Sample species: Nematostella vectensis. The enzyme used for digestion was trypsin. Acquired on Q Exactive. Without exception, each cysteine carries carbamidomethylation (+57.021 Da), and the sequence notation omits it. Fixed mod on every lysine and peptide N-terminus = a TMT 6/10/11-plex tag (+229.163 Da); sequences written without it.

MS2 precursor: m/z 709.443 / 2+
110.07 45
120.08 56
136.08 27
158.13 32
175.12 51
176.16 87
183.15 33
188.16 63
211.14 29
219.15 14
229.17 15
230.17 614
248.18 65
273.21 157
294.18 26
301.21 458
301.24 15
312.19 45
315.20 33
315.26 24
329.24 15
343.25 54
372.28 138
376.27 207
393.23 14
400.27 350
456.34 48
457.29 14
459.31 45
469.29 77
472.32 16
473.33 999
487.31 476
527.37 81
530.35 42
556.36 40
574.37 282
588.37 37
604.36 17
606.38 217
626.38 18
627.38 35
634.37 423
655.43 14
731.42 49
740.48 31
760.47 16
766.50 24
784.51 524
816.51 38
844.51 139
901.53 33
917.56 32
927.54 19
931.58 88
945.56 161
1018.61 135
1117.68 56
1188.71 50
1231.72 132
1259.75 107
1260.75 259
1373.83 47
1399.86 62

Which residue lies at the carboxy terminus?
K (lysine).

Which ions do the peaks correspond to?
120.08: imm F; 183.15: internal PI-CO; 211.14: internal PI; 230.17: tag ion; 273.21: a1; 294.18: internal PIT-H2O; 301.21: b1; 312.19: internal PIT; 372.28: a2; 376.27: y1; 400.27: b2; 459.31: a3; 469.29: b3-H2O; 473.33: y2; 487.31: b3; 556.36: y3-H2O; 574.37: y3; 606.38: a4; 634.37: b4; 731.42: b5; 766.50: y5-H2O; 784.51: y5; 816.51: a6; 844.51: b6; 917.56: a7; 927.54: b7-H2O; 931.58: y6; 945.56: b7; 1018.61: y7; 1117.68: y8

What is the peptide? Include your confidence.
AVSFPITPK (99%)

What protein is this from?
Uncharacterized protein (NEMVEDRAFT_v1g174172, A7STJ8), residues 79 to 87.